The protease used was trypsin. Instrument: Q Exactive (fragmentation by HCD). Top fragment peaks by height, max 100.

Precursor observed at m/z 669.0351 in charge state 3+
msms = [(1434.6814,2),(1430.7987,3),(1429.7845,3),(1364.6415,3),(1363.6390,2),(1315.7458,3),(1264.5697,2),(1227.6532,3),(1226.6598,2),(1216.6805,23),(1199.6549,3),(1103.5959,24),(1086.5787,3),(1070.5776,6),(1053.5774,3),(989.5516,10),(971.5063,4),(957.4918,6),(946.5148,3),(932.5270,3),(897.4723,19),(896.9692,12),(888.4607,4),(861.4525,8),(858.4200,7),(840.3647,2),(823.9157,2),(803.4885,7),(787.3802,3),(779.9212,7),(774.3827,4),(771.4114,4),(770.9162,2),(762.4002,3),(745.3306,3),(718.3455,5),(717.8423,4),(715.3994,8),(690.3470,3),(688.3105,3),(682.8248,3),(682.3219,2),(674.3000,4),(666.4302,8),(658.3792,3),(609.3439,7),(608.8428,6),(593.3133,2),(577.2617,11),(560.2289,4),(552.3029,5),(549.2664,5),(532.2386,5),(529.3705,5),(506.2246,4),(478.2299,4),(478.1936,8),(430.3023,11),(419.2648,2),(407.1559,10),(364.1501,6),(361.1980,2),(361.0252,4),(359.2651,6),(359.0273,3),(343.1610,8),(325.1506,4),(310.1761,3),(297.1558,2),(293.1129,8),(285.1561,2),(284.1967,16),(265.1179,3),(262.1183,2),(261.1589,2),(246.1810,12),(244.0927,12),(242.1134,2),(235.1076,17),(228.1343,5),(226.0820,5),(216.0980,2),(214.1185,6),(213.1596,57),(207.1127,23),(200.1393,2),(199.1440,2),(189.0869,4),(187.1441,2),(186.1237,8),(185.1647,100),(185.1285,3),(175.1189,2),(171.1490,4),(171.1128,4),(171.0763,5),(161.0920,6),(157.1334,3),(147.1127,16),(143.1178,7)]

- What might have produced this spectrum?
  - IVAYENVINGEHHVALVK | 0.99

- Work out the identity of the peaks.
  147.1127 = y1, 246.1810 = y2, 359.2651 = y3, 430.3023 = y4, 529.3705 = y5, 666.4302 = y6, 803.4885 = y7, 932.5270 = y8, 989.5516 = y9, 1103.5959 = y10, 552.3029 = y10^2, 1216.6805 = y11, 608.8428 = y11^2, 1315.7458 = y12, 658.3792 = y12^2, 1429.7845 = y13, 715.3994 = y13^2, 779.9212 = y14^2, 861.4525 = y15^2, 896.9692 = y16^2, 213.1596 = b2, 284.1967 = b3, 690.3470 = b6, 823.9157 = b15^2, 1199.6549 = y11-17, 770.9162 = y14-18^2, 888.4607 = y16-17^2, 185.1647 = a2, 143.1178 = int VA-28, 157.1334 = int AL-28, 171.1128 = int VA, 185.1285 = int AL, 186.1237 = int NV-28, 200.1393 = int IN-28, 207.1127 = int AY-28, 214.1185 = int NV, 216.0980 = int EN-28, 226.0820 = int EN-18, 228.1343 = int IN, 235.1076 = int AY, 244.0927 = int EN, 265.1179 = int YE-28, 285.1561 = int ING, 293.1129 = int YE, 325.1506 = int ENV-18, 343.1610 = int ENV, 364.1501 = int AYE, 407.1559 = int YEN, 478.1936 = int AYEN, 506.2246 = int YENV, 609.3439 = y11^2 isotope, 771.4114 = y14-18^2 isotope, 897.4723 = y16^2 isotope, 1430.7987 = y13 isotope

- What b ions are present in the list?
  b2, b3, b6 and b15.